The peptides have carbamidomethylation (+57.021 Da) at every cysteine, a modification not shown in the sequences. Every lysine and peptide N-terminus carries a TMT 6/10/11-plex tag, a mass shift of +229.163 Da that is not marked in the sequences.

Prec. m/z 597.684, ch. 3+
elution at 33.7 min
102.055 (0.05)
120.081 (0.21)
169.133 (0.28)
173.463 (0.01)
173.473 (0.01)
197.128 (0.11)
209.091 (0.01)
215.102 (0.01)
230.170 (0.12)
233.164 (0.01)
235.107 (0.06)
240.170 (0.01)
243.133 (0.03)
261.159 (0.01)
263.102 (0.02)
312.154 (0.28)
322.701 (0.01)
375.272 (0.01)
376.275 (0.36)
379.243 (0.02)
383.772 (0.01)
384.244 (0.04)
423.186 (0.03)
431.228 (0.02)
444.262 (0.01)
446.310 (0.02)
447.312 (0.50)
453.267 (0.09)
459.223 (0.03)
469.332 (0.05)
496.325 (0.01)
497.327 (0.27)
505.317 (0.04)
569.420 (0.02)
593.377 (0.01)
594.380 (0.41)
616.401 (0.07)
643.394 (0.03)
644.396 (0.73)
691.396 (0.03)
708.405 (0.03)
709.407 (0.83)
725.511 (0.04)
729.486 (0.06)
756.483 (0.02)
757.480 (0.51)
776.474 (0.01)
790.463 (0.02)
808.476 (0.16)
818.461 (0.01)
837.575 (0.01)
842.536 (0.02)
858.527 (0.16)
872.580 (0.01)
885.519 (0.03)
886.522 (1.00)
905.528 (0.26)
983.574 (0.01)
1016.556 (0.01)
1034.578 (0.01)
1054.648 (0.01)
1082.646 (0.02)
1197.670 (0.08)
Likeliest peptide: PGLFLEPVDFAK (high, 99%)
Mods: only the fixed ones | Elemental formula: C81[13C]8H137N15[15N]2O21 | Matched intensity: 94% | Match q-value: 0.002 | From protein: Pyruvate carboxylase (CTHT_0073000, G0SHQ5) | Residues: 987-998 | Taxon: Chaetomium thermophilum | Order not shown by the fragments: P1-G2
Ions assigned: {"886.522": "b6", "709.407": "y4", "644.396": "b4", "757.480": "b5", "447.312": "y2", "594.380": "y3", "376.275": "y1", "169.133": "internal-PV-CO", "312.154": "internal-PVD", "497.327": "b3", "905.528": "y6", "120.081": "immonium F", "808.476": "y5", "858.527": "a6", "230.170": "tag ion", "197.128": "internal-PV", "453.267": "y6++", "1197.670": "b9", "616.401": "a4", "729.486": "a5", "235.107": "internal-DF-CO", "102.055": "immonium E", "469.332": "a3", "384.244": "b2", "243.133": "internal-LE", "691.396": "y4-H2O", "459.223": "internal-PVDF", "263.102": "internal-DF", "1082.646": "b8", "790.463": "y5-H2O", "215.102": "internal-VD", "444.262": "y6-H2O++", "1016.556": "y7-H2O", "1034.578": "y7", "261.159": "internal-LF", "233.164": "internal-LF-CO", "1054.648": "a8", "983.574": "b7"}

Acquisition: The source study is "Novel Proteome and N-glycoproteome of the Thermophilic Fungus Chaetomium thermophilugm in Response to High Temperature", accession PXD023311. Organism(s): Thermochaetoides thermophila. Proteolytic enzyme: trypsin. MS instrument: Q Exactive Plus | fragmentation: HCD.